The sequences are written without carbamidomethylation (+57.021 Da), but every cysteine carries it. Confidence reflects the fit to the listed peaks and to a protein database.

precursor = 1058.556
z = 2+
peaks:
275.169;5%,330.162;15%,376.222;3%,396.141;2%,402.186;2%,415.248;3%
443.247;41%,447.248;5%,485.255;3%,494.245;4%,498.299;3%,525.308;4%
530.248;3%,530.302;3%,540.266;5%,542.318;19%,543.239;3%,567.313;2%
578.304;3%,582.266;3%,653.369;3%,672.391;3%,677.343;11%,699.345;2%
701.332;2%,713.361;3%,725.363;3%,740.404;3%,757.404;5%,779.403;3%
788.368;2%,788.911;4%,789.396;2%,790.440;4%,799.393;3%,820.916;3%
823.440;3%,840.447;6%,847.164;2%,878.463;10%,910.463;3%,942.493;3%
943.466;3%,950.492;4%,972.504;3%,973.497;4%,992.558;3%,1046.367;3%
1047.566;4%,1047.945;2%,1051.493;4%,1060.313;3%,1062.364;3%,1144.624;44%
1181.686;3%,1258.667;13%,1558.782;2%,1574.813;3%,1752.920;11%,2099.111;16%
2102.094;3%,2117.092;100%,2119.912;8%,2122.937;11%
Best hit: SIELVQSTNPGLSITEATQK (prob. 99%)
Modified residues: none; Elemental formula: C90H154N24O34; Calculated monoisotopic mass: 2115.1059 Da; Matched intensity: 40%; Backbone bonds with an ion: 12 of 19; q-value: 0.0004; Organism: Mus musculus; Observed mass: 2115.097 Da; Residues the ladder does not order: S1-E3, Q6-S7, G11-S13, T15-E16, Q19-K20
Peak annotations:
* 275.169 = y2
* 330.162 = b3
* 376.222 = y3
* 443.247 = b4
* 447.248 = y4
* 542.318 = b5
* 677.343 = y6
* 757.404 = b7
* 779.403 = y15-NH3 2+
* 790.440 = y7
* 840.447 = b8-H2O
* 972.504 = b9
* 1047.566 = y10
* 1144.624 = y11
* 1258.667 = y12
* 1574.813 = y15

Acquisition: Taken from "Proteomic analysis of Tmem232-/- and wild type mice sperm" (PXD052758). Sample from Mus musculus. Experimental condition: material: sperm from caudal epididymis; time: 8 weeks old; multiplexed genotypes: Tmem232 knockout and wild type. Proteins were proteolysed with trypsin. Measurements were performed with timsTOF Pro as the instrument. These are deconvoluted peaks, so an ion of higher charge, the precursor included, can appear at its 1+ m/z.